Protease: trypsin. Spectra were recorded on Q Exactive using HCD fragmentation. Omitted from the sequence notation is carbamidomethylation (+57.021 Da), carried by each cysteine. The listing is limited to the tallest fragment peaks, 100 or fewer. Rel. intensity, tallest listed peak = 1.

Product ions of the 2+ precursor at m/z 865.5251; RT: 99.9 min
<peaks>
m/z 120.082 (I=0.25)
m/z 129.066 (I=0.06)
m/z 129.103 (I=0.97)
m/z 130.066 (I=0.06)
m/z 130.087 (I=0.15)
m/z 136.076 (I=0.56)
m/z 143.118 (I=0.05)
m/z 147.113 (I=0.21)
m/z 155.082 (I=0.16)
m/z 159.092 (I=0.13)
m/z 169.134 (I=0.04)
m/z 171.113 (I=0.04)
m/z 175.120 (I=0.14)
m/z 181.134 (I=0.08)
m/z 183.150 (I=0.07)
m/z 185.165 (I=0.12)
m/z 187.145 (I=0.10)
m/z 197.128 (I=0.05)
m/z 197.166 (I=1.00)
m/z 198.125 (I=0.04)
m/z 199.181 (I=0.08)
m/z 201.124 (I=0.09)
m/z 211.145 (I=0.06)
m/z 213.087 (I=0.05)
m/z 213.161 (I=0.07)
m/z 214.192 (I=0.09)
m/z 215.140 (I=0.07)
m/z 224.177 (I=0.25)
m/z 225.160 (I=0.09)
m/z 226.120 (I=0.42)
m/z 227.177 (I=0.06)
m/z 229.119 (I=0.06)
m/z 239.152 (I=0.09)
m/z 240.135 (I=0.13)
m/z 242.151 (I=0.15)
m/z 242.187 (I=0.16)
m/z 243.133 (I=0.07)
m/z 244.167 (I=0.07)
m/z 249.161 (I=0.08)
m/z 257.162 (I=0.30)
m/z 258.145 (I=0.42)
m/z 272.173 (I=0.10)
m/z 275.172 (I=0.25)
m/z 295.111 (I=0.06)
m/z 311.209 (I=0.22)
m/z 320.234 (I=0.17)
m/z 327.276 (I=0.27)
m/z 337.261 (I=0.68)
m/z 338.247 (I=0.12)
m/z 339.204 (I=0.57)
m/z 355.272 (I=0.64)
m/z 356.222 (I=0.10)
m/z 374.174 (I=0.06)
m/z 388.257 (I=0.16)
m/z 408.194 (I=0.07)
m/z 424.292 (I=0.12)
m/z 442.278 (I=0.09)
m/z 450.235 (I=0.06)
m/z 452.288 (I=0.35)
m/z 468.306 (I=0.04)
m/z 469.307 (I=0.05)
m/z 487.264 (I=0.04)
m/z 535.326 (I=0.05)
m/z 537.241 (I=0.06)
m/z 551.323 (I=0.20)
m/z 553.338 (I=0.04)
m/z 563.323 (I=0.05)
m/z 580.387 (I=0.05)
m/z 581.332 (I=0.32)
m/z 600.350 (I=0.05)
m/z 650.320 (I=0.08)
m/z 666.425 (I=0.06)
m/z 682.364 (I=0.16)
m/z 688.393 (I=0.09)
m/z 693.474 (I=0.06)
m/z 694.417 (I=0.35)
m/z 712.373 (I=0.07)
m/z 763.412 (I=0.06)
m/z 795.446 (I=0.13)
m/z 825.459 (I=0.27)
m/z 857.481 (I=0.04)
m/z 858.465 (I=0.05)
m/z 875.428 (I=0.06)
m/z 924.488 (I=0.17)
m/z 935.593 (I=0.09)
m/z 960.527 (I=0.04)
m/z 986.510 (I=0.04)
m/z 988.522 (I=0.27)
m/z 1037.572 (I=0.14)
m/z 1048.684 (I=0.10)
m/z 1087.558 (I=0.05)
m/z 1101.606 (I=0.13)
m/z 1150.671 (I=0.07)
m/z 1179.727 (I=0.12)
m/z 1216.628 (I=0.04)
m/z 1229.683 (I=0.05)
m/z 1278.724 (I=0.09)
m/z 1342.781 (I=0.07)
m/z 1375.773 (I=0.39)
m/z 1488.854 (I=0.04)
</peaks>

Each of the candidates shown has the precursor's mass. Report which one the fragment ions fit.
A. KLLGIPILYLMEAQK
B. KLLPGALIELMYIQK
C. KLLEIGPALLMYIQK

Answer: B, KLLPGALIELMYIQK. The number of matched b and y ions is 7 for A, 22 for B and 16 for C.

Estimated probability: 99%
Peak annotations:
y1-H2O: 129.103
b3-H2O: 337.261
b3: 355.272
int. LPGA: 339.204
immonium Y: 136.076
int. PGA: 226.120
y2-NH3: 258.145
y12: 1375.773
int. PGALI: 452.288
int. PGALIE: 581.332
y2-H2O: 257.162
a3: 327.276
y2: 275.172
b2-H2O: 224.177
y1: 147.113
y4: 551.323
y7: 924.488
y3: 388.257
b2: 242.187
y5: 682.364
int. GAL: 242.151
y1-NH3: 130.087
y8: 1037.572
y6: 795.446
b11: 1179.727
b3-NH3: 338.247
b10: 1048.684
int. LIE: 356.222
b9: 935.593
a2: 214.192
b2-NH3: 225.160
y12++: 688.393
y11: 1278.724
b12: 1342.781
y9: 1150.671
b7: 693.474
int. ELM: 374.174
int. ELMY: 537.241
b6: 580.387
int. LIEL: 469.307
int. IELM: 487.264
y13: 1488.854
b9++: 468.306